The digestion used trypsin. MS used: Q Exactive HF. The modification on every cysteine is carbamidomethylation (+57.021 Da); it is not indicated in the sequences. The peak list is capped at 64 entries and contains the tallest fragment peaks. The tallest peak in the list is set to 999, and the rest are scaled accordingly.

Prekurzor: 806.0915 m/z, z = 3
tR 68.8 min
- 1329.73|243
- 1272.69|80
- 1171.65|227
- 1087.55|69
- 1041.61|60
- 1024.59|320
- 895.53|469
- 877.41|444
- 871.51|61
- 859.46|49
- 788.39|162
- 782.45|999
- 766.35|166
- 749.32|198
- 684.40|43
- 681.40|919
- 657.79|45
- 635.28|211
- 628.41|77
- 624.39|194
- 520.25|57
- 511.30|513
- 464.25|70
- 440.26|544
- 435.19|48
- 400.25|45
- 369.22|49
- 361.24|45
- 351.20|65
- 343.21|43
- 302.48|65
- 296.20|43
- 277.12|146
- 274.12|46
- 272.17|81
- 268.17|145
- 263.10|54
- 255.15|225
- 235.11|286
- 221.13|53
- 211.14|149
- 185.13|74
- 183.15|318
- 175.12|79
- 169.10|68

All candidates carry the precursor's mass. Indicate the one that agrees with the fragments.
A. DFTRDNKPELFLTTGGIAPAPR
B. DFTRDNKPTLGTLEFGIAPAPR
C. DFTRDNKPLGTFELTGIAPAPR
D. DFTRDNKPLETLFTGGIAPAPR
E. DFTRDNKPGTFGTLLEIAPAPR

C
How many b and y ions does each candidate match? 12 for A, 13 for B, 19 for C, 14 for D and 11 for E.

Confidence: 99%
Interpreted peaks: 782.45 y8+; 681.40 y7+; 440.26 y4+; 511.30 y5+; 895.53 y9+; 877.41 b7+; 1024.59 y10+; 183.15 int. PL-CO; 235.11 a2+; 1329.73 y13+; 1171.65 y11+; 255.15 y2-NH3+; 635.28 b5+; 749.32 b6+; 624.39 y6+; 211.14 int. PL; 277.12 int. FE; 268.17 int. PLG; 272.17 y2+; 1272.69 y12+; 175.12 y1+; 185.13 int. IA; 1087.55 b9+; 169.10 int. AP; 520.25 b4+; 263.10 b2+; 369.22 int. PLGT; 435.19 int. GTFE; 343.21 y3+